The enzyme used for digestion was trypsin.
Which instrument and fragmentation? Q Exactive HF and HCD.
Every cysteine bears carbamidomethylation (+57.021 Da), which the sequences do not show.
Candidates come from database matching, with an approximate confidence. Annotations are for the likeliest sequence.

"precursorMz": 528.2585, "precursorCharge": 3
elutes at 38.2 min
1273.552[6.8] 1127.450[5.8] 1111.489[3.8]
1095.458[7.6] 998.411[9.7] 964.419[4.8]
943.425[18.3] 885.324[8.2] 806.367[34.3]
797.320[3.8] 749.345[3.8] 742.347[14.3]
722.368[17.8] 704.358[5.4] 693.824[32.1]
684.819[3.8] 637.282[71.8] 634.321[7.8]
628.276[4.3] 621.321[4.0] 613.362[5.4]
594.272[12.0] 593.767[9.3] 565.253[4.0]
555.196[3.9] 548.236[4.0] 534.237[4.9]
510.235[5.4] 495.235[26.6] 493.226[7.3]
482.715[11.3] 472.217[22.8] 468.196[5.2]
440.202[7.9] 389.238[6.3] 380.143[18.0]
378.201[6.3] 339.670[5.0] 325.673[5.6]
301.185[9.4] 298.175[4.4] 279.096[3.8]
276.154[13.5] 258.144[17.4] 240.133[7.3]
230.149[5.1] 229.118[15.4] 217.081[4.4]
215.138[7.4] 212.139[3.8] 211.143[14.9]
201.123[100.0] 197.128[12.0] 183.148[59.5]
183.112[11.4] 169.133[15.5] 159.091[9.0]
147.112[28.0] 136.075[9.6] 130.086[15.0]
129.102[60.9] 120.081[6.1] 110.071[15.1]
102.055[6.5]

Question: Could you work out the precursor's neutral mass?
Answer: Multiplying (m/z − 1.00728) by 3 gives a neutral mass of 1581.754 Da.

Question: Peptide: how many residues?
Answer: 14 residues in total.

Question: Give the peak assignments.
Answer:
* 147.112 = y1
* 276.154 = y2
* 389.238 = y3
* 634.321 = y5
* 749.345 = y6
* 806.367 = y7
* 943.425 = y8
* 472.217 = y8++
* 565.253 = y9++
* 593.767 = y10++
* 1273.552 = y11
* 637.282 = y11++
* 693.824 = y12++
* 742.347 = y13++
* 495.235 = y13+++
* 197.128 = b2
* 129.102 = y1-H2O
* 130.086 = y1-NH3
* 258.144 = y2-H2O
* 1111.489 = y9-H2O
* 628.276 = y11-H2O++
* 684.819 = y12-H2O++
* 169.133 = a2
* 183.112 = internal IS-H2O
* 183.148 = internal PI-CO
* 201.123 = internal IS
* 211.143 = internal PI
* 298.175 = internal PIS
* 468.196 = internal SGWH
* 102.055 = imm E
* 110.071 = imm H
* 159.091 = imm W
* 594.272 = y10++ 13C

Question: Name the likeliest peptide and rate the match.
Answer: {"VPISGWHGDNMLEK": "very high"}